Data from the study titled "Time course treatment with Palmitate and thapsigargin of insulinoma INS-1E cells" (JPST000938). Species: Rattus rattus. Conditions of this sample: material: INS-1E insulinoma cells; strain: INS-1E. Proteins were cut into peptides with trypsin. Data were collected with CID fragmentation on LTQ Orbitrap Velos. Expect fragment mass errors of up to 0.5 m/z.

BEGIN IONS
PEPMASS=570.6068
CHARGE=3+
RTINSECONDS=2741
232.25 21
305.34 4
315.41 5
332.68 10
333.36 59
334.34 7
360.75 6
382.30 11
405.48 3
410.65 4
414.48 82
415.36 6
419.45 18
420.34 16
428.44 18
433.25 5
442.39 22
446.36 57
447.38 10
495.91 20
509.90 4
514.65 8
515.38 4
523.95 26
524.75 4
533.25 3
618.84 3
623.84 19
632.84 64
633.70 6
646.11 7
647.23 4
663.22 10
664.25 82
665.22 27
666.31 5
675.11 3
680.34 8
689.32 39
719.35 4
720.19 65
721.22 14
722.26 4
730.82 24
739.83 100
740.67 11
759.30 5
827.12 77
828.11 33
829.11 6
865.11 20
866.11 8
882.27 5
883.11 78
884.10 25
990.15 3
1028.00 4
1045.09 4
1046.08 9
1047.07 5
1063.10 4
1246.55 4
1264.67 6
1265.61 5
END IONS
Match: [iTRAQ8plex]-DQDGYYW[Dioxidation]ITGR (0.90)
Modifications: an iTRAQ 8-plex tag on the N-terminus and dioxidation on W7; Calculated monoisotopic mass: 1708.8000 Da; Precursor error: -0.8 ppm; Intensity explained: 68%; Order taken from the database: D1-D3, G10-R11
Assignments:
m/z 232.25: y2
m/z 446.36: y4
m/z 664.25: y5
m/z 332.68: y5++
m/z 827.12: y6
m/z 414.48: y6++
m/z 495.91: y7++
m/z 663.22: b3
m/z 720.19: b4
m/z 442.39: b5++
m/z 523.95: b6++
m/z 1264.67: b7
m/z 632.84: b7++
m/z 689.32: b8++
m/z 739.83: b9++
m/z 433.25: b5-H2O++
m/z 1246.55: b7-H2O
m/z 623.84: b7-H2O++
m/z 680.34: b8-H2O++
m/z 730.82: b9-H2O++
m/z 759.30: b10-H2O++
m/z 447.38: y4 13C
m/z 665.22: y5 13C
m/z 721.22: b4 13C
m/z 828.11: y6 13C
m/z 1265.61: b7 13C